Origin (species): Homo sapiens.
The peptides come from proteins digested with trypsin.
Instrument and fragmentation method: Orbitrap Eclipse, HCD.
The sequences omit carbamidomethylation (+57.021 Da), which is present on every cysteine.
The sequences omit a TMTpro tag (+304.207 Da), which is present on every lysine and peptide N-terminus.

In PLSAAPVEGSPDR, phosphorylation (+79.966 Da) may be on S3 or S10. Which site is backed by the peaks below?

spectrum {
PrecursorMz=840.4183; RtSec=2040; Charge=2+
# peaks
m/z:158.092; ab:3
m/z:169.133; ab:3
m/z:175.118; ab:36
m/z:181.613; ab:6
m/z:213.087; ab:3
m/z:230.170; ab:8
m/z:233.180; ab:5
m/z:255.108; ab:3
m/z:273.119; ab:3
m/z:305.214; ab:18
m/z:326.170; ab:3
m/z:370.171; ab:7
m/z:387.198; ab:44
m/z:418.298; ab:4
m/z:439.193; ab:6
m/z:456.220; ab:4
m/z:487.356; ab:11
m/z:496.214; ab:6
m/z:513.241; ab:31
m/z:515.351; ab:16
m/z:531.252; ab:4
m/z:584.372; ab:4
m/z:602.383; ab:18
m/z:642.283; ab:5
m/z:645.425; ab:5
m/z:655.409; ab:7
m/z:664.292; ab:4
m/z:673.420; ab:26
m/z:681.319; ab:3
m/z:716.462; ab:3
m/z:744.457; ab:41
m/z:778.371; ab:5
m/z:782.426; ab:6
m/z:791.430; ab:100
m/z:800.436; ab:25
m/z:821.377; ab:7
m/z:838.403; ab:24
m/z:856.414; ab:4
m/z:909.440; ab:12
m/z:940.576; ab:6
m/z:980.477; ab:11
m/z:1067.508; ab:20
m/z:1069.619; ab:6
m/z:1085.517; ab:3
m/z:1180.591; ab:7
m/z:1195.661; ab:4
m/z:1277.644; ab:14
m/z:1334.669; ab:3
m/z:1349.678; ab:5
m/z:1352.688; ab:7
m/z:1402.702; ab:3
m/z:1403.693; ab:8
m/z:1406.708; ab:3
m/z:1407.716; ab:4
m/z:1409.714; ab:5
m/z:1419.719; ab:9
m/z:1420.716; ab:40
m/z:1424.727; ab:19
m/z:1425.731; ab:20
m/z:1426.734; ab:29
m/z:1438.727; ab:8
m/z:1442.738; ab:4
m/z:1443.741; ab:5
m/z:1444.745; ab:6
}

What is seen for b3 at 602.383, b4 at 673.420 and b5 at 744.457 fits S10 and does not fit S3. The residue carrying it is S10: PLSAAPVEGS[+79.9663]PDR.

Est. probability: 99%
Annotation:
y1 +R	175.118
y3 +PD	387.198
b2 +PL	515.351
b3 +S	602.383
b4 +A	673.420
b5 +A	744.457
b7 +PV	940.576
b8 +E	1069.619
y1-NH3	158.092
y2-NH3	273.119
y3-NH3	370.171
y4-H3PO4	456.220
y5-H3PO4	513.241
y6-H3PO4	642.283
y8-H3PO4	838.403
y9-H3PO4	909.440
y10-H3PO4	980.477
y11-H3PO4	1067.508
y12-H3PO4	1180.591
b3-H2O	584.372
b4-H2O	655.409
b10-H3PO4	1195.661
a2	487.356
a4	645.425
a5	716.462
p-H3PO4²⁺	791.430
int. PD	213.087
int. PVE	326.170
whole tag	305.214